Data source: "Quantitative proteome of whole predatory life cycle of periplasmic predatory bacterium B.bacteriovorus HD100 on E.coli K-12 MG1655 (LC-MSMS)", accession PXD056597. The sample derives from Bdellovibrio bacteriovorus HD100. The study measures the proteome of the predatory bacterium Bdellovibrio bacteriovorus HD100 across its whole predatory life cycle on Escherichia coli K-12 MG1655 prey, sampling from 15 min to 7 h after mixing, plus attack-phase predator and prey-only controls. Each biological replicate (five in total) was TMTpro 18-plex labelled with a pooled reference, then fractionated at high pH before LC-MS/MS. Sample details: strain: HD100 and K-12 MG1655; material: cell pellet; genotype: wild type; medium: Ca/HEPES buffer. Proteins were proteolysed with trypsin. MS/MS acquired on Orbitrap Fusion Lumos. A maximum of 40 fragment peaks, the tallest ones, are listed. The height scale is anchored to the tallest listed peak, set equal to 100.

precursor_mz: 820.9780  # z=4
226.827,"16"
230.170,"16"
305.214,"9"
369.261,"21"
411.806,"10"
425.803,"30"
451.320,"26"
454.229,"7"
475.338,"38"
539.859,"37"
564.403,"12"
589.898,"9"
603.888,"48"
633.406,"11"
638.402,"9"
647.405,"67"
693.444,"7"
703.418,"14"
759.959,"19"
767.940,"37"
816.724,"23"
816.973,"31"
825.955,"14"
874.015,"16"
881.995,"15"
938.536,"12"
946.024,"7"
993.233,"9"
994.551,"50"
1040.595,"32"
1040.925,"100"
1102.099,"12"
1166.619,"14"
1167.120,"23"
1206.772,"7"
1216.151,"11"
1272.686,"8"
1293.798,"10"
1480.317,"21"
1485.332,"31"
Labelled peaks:
y1: 451.320
y2: 564.403
y3: 693.444
y9^2: 703.418
y10^2: 767.940
y12^2: 881.995
y13^2: 946.024
y14^2: 994.551
y16^2: 1102.099
y17^2: 1166.619
y18^2: 1216.151
y19^2: 1272.686
b1^2: 369.261
b2^2: 425.803
b3^2: 475.338
b4^2: 539.859
b5: 1206.772
b5^2: 603.888
b6: 1293.798
b6^2: 647.405
b8^2: 759.959
b10^2: 874.015
b11^2: 938.536
b6-H2O^2: 638.402
precursor-NH3^4: 816.724
int PQLD: 454.229
intact tag: 305.214
precursor-NH3^4 13C: 816.973
y17^2 13C: 1167.120
Matches:
- (+304.21)-K(+304.21)IVEQSPQLDELNSLREEIK(+304.21) (prob. 99%)
Elemental formula: C126[13C]21H249N31[15N]6O45
Monoisotopic mass: 3279.8860 Da
Mass error: -0.9 ppm
Protein match: Methyl-accepting chemotaxis protein (mcpA, Q6MJE7)
Position in protein: 30-49
Measured neutral mass: 3279.883 Da
Residues whose order the peaks leave open: L9-D10, L12-E17